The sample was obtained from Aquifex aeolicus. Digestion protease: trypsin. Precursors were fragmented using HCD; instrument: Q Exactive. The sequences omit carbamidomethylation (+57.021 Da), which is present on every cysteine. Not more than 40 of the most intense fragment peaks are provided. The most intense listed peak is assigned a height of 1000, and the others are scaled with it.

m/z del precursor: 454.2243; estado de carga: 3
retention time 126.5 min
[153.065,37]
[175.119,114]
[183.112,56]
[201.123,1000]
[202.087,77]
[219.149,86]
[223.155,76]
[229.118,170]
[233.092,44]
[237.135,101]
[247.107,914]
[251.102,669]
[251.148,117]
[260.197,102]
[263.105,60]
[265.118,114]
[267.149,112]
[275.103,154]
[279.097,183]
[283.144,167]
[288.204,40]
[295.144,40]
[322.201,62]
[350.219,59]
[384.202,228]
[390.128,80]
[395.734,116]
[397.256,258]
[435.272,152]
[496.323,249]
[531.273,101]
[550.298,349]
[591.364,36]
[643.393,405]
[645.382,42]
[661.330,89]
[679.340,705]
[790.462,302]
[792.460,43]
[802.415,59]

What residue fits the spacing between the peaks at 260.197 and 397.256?
The gap equals 137.059 and corresponds to histidine (H), which has a residue mass of 137.059.

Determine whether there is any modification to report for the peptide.
Negative.

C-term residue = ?
It is lysine (K).

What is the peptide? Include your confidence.
- EYDYFFVHIK: 0.99

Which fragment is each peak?
260.20 = y2 | 265.12 = a2 | 275.10 = b2-H2O | 322.20 = y5++ | 350.22 = VHI internal | 384.20 = FVH internal | 390.13 = b3-H2O | 395.73 = y6++ | 397.26 = y3 | 496.32 = y4 | 531.27 = FFVH internal | 643.39 = y5 | 790.46 = y6

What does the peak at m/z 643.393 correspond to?
The ion y5 accounts for m/z 643.393: the last 5 residues (FVHIK), charge 1+.

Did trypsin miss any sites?
Zero missed sites.